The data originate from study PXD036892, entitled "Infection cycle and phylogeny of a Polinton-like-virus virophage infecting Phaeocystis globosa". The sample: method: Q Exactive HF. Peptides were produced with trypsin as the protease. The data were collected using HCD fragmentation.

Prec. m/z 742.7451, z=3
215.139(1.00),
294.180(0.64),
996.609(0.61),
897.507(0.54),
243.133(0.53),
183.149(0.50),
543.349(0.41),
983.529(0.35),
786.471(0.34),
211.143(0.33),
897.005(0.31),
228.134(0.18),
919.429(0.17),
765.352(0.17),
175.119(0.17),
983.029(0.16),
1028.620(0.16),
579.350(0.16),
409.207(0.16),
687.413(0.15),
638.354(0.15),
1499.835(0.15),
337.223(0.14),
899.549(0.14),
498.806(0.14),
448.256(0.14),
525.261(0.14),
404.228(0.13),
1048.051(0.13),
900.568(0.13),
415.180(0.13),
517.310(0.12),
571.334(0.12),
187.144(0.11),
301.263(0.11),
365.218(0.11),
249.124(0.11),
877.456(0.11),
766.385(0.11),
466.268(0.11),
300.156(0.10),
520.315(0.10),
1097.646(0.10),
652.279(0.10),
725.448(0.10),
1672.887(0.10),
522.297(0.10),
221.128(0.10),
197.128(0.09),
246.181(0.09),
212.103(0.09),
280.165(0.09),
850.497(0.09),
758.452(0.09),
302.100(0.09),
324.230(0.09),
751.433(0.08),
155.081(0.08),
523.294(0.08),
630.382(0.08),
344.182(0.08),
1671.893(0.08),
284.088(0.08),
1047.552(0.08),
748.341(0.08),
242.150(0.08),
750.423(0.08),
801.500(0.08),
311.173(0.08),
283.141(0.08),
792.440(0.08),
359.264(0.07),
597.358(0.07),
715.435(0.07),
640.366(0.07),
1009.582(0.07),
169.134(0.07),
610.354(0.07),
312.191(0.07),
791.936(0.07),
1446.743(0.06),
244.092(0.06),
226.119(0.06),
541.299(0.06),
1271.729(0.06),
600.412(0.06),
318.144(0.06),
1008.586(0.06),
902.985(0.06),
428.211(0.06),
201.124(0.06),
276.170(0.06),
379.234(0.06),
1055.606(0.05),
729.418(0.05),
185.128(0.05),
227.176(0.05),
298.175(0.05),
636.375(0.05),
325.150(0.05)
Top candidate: LNNYM[+15.9949]LPGPLTPLADQILVK
Est. probability: 99%
Runners-up: none close
PTMs: oxidation on M5
Molecular formula: C102H168N24O29S
Calculated mass: 2225.2130 Da
Explained intensity: 19%
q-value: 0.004
From protein: 20 kDa chaperonin, chloroplastic (PANT1444_LOCUS5317, A0A7S0E8L6)
Measured neutral mass: 2225.213 Da
Residues the ladder does not order: L1-N2, N3-M5, P7-G8, P9-L10, Q16-I17, V19-K20
Peak assignments:
996.609,y9
786.471,y7
228.134,b2
919.429,b8
765.352,b6
899.549,y8
498.806,y9++
1048.051,y19-H2O++
1097.646,y10
652.279,b5
246.181,y2
748.341,b6-NH3
359.264,y3
597.358,y11-NH3++
715.435,y6
600.412,y5
325.150,b3-NH3